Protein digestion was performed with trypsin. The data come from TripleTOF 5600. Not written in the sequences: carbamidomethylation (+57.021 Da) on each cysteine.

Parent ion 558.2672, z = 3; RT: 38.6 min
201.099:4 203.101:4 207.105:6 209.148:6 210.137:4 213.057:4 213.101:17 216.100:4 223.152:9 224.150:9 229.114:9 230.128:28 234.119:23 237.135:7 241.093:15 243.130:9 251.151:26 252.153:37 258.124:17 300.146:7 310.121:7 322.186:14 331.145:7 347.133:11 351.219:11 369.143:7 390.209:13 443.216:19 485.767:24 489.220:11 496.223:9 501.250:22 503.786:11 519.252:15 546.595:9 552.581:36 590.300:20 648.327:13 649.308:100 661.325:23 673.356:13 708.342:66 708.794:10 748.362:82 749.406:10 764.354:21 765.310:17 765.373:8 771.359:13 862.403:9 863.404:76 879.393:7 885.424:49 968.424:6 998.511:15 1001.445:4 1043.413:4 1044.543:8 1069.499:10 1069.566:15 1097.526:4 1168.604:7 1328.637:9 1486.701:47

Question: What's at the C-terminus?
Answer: Arginine, R.

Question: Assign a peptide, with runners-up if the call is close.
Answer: WASCVALHSAAESQR (confidence 0.99)

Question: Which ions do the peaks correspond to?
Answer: 216.10 = internal SQ, 230.13 = a2, 251.15 = internal LH, 258.12 = b2, 322.19 = internal ALH, 331.15 = internal CVA, 390.21 = y3, 443.22 = y8(2+), 501.25 = y4-18, 519.25 = y4, 552.58 = precursor-17(3+), 590.30 = y5, 661.33 = y6, 708.34 = y13(2+), 748.36 = y7, 885.42 = y8, 998.51 = y9, 1168.60 = y11, 1328.64 = y12, 1486.70 = y14

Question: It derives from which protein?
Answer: Si:ch211-1a19.3 (LOC110524132, A0A8C7W4A8), residues 157 to 171; number of other genes with the same peptide: 1.

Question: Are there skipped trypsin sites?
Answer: Missed cleavages: none.

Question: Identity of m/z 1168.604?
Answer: The annotation at m/z 1168.604 is y11, which stands for the last 11 residues (VALHSAAESQR), charge 1+.